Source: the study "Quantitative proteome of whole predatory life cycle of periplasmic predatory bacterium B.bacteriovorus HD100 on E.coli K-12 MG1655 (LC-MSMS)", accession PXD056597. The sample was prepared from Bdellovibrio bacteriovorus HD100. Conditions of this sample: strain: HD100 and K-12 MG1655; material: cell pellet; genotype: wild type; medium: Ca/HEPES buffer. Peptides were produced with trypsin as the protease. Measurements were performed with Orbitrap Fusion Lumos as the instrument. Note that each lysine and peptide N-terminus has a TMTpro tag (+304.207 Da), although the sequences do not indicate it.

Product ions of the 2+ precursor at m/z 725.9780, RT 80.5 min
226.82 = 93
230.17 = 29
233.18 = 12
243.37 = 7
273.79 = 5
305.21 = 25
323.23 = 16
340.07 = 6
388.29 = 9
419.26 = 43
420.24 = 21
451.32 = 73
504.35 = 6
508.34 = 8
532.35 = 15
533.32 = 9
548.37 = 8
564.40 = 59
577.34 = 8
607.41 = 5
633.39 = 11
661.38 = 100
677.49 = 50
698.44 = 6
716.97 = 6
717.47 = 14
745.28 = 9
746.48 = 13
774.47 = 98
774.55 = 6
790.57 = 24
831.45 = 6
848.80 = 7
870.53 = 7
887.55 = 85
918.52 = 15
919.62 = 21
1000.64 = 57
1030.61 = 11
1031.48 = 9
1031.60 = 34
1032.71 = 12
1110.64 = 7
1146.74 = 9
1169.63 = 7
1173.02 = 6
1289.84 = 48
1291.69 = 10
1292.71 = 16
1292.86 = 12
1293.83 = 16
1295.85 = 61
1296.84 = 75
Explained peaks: 451.32 y1 +K, 564.40 y2 +L, 677.49 y3 +I, 790.57 y4 +I, 919.62 y5 +E, 1032.71 y6 +L, 419.26 b1 +N, 532.35 b2 +L, 661.38 b3 +E, 774.47 b4 +I, 887.55 b5 +I, 1000.64 b6 +L, 508.34 y6-NH3++, 870.53 b5-NH3, 504.35 a2, 633.39 a3, 746.48 a4, 716.97 precursor-H2O++, 717.47 precursor-NH3++, 305.21 whole tag
Best hit: NLEIILK
Match confidence: confident, 99%
Precursor mass error: -0.1 ppm
Source protein: Fumarylacetoacetase-like C-terminal domain-containing protein (Bd1253, Q6MNK0)
Observed mass: 1449.941 Da
Order not shown by the fragments: none